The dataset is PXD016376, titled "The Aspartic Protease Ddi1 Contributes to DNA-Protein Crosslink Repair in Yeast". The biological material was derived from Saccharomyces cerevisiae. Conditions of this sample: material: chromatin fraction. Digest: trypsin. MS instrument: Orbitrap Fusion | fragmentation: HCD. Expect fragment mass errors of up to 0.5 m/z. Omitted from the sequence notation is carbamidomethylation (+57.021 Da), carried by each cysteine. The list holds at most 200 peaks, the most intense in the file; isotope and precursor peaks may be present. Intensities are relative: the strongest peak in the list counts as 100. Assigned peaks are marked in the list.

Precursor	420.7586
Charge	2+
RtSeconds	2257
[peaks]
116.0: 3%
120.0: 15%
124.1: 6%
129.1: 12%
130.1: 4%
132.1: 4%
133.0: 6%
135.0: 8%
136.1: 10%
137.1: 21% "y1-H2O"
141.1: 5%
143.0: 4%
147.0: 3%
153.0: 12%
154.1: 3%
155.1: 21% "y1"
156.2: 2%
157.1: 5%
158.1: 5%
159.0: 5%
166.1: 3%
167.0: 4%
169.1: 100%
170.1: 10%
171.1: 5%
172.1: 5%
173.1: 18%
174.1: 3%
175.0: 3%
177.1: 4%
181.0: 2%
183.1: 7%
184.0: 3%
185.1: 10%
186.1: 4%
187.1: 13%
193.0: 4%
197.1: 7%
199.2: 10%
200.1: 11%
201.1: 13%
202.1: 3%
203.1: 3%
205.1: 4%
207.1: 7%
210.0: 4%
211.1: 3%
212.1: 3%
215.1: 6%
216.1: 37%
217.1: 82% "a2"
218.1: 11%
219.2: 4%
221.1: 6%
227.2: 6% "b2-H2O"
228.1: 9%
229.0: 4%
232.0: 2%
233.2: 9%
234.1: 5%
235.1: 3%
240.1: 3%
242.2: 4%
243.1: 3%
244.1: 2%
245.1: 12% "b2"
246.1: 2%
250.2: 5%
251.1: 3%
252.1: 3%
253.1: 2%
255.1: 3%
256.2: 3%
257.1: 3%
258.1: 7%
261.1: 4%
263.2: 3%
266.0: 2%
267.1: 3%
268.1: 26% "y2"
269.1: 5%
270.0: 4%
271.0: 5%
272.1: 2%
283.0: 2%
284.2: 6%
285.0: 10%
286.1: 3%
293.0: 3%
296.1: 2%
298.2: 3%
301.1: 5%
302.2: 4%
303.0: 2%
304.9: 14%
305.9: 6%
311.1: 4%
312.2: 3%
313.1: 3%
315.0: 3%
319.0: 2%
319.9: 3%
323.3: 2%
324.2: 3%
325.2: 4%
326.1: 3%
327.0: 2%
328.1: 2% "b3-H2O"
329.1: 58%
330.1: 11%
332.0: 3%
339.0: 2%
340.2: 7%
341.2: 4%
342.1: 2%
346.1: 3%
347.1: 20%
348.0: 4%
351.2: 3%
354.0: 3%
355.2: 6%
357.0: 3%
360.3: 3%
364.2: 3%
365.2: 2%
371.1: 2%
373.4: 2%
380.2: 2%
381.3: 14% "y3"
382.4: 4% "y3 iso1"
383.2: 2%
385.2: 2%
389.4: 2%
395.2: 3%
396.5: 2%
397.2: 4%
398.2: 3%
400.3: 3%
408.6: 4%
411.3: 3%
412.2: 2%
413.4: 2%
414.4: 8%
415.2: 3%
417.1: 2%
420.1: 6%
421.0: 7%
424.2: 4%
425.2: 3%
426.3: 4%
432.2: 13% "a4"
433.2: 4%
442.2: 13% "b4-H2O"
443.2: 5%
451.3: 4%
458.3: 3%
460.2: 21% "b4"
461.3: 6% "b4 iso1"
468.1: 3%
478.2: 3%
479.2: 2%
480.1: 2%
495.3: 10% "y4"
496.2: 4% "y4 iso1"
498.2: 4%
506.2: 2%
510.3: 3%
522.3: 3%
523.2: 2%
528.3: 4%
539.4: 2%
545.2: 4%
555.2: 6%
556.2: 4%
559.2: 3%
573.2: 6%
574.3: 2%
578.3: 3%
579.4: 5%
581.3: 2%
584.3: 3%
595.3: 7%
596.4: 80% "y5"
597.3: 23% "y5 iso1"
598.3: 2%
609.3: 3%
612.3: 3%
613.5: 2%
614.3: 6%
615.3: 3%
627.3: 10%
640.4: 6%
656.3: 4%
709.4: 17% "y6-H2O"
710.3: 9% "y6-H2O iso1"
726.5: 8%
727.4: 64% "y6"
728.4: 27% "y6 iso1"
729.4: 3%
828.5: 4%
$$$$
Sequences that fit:
1. IMTNLLK(+8) (confidence 99%)
PTMs: a heavy SILAC label on K7
Calculated mass: 839.5030 Da
Share of listed intensity explained: 32%
Backbone bonds with an ion: 6 of 6
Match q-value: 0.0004
Source protein: Protein SNQ2 (SNQ2, P32568)
Residues: 353-359
Organism: Saccharomyces cerevisiae
Order taken from the database: none